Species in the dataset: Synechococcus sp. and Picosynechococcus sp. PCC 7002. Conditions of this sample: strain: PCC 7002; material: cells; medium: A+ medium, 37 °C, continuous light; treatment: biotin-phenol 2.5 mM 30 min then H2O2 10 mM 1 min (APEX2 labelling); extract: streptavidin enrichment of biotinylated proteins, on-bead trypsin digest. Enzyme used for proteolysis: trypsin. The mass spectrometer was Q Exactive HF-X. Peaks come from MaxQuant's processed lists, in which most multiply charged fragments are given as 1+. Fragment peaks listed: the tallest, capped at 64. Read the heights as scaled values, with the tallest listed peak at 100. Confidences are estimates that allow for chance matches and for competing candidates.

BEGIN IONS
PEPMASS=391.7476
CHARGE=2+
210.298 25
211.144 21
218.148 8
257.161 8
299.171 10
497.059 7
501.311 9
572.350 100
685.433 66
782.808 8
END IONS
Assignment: PLANIVR (moderate); or PLANLVR (very low)
Leucine and isoleucine cannot be told apart here.
Neutral mass: 781.481 Da
Assigned peaks, assuming the first:
* 211.14 = b2
* 257.16 = y2-NH3
* 299.17 = int. LAN
* 501.31 = y4
* 572.35 = y5
* 685.43 = y6